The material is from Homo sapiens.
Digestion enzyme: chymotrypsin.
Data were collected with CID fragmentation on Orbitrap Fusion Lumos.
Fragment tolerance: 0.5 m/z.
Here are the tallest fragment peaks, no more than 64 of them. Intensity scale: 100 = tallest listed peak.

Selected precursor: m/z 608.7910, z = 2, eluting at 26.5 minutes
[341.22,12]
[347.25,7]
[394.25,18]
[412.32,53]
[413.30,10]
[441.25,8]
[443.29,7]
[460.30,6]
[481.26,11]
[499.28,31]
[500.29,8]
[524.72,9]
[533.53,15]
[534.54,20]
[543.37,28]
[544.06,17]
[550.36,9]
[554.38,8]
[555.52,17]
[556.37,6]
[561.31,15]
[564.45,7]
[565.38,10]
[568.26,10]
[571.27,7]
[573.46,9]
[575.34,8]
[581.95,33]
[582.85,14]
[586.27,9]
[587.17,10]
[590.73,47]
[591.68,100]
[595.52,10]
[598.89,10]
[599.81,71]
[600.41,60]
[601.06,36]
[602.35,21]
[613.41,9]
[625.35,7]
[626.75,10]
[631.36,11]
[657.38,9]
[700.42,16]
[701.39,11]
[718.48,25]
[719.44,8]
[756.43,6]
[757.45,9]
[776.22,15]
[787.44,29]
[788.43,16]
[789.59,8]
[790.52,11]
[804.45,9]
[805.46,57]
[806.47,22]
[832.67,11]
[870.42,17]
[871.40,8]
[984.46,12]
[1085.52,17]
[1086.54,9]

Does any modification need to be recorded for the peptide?
Yes, the peptide has cyclisation to pyroglutamate on the N-terminus.

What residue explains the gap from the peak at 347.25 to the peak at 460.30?
Observed difference: 113.05. Matching residue: leucine or isoleucine (L/I). Residue mass: 113.08.

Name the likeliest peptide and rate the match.
[-17.0265]-QQTASSGNLNTL (confidence 0.99)

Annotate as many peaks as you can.
b3 341.22; y3 347.25; b4-H2O 394.25; b4 412.32; b4 M+1 413.30; y4-NH3 443.29; y4 460.30; b5-H2O 481.26; b5 499.28; b5 M+1 500.29; b6-H2O 568.26; b6 586.27; precursor-H2O++ 599.81; y6-H2O 613.41; b7-H2O 625.35; y6 631.36; y7-H2O 700.42; y7 718.48; y7 M+1 719.44; b8 757.45; y8-H2O 787.44; y8 805.46; y8 M+1 806.47; b9 870.42; b9 M+1 871.40; b10 984.46; b11 1085.52; b11 M+1 1086.54

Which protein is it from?
CUGBP Elav-like family member 1 (CELF1, Q92879), residues 236 to 247.

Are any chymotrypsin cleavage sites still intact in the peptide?
1, located after L9.